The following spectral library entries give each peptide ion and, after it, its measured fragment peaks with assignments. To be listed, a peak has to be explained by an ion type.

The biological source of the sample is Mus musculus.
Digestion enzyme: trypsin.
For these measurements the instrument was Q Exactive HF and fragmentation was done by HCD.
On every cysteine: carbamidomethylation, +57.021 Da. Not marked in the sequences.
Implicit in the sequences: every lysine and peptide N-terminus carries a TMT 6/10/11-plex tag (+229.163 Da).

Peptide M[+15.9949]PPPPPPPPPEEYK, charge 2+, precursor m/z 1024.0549
230.170	99	whole tag
292.165	19	internal-PPP
376.275	27	y_1
377.205	71	b_1
389.218	8	internal-PPPP
410.260	19	b_2-64
474.258	20	b_2
539.339	27	y_2
544.795	30	y_7^2
593.322	21	y_8^2
641.848	9	y_9^2
668.382	20	y_3
894.478	41	y_5
991.530	78	y_6
1088.583	79	y_7
1089.586	100	y_7+i
1185.636	51	y_8
1186.639	70	y_8+i
1282.688	12	y_9
Conf.: 0.99